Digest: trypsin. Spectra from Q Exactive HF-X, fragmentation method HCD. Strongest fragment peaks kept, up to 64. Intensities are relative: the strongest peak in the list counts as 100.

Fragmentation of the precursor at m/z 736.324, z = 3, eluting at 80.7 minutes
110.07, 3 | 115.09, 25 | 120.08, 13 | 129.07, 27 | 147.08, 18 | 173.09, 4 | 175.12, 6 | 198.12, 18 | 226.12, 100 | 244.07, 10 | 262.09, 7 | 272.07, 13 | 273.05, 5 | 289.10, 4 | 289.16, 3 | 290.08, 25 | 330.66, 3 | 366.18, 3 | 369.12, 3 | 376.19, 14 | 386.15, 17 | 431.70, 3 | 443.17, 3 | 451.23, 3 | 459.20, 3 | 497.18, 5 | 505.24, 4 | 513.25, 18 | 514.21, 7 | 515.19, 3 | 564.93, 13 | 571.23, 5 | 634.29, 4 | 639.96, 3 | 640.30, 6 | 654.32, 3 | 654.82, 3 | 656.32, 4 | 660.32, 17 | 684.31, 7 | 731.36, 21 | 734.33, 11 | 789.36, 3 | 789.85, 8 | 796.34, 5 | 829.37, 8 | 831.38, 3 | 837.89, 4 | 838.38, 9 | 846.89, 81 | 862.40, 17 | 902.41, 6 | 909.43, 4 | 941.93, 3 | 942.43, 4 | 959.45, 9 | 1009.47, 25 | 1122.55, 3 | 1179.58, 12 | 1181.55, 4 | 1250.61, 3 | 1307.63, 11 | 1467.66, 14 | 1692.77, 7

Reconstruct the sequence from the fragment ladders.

The uncharged mass of the precursor at m/z 736.324 (3+) is 2205.950 Da.

y-ion series, C-terminus onward, starting at 19.018 (water plus a proton):
y1 175.12: +156.10 = R
y2 289.16: +114.04 = N
y3 376.19: +87.03 = S
y4 513.25: +137.06 = H
y5 660.32: +147.07 = F
y6 731.36: +71.04 = A
y7 862.40: +131.04 = M
y8 1009.47: +147.07 = F
y9 1122.55: +113.08 = L/I
y10 1179.58: +57.03 = G
y11 1250.61: +71.03 = A
y12 1307.63: +57.02 = G
y13 1467.66: +160.03 = C(+57.02)
y15 1692.77: +225.11 = possibly P + Q (order not shown)
End of the y ladder to MH+: 514.19 = residues not identified by this step

b series, N-terminal residue first, counted from a proton (1.007):
b2 290.08: +289.07 = possibly C(+57.02) + E (order not shown)
b4 515.19: +225.11 = possibly P + Q (order not shown)

These singly charged ions give only part of the sequence: <gap 289.07><gap 225.11><gap 225.11>C(cam)GAGLFMAFHSNR. Mass does not tell L from I, so L stands for either.

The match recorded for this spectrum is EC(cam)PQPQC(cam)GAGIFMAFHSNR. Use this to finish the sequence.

289.07 Da is EC(cam), whose residues add up to 289.073.
225.11 Da is PQ, whose residues add up to 225.111.
225.11 Da is PQ, whose residues add up to 225.111.
Its calculated mass is 2205.951 Da, and the precursor gives 2205.950.

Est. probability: 99%
Matched peaks: [(110.07, "imm. H"), (120.08, "imm. F"), (129.07, "int GA"), (175.12, "y1"), (198.12, "int PQ-28"), (226.12, "int PQ"), (262.09, "a2"), (272.07, "b2-18"), (289.10, "int QC(cam)"), (289.16, "y2"), (290.08, "b2"), (330.66, "y5^2+"), (366.18, "y6^2+"), (369.12, "b3-18"), (376.19, "y3"), (386.15, "int C(cam)PQ"), (431.70, "y7^2+"), (443.17, "int PQC(cam)G"), (451.23, "int PQPQ"), (497.18, "b4-18"), (505.24, "y8^2+"), (513.25, "y4"), (514.21, "int QPQC(cam)"), (515.19, "b4"), (571.23, "int PQC(cam)GAG"), (639.96, "y17^3+"), (640.30, "y17^3+ 13C"), (654.32, "y12^2+"), (654.82, "y12^2+ 13C"), (660.32, "y5"), (731.36, "y6"), (734.33, "y13^2+"), (789.36, "y14-18^2+"), (789.85, "y14-17^2+"), (837.89, "y15-18^2+"), (838.38, "y15-17^2+"), (846.89, "y15^2+"), (862.40, "y7"), (902.41, "y16-17^2+"), (959.45, "y17^2+"), (1009.47, "y8"), (1122.55, "y9"), (1179.58, "y10"), (1250.61, "y11"), (1307.63, "y12"), (1467.66, "y13"), (1692.77, "y15")]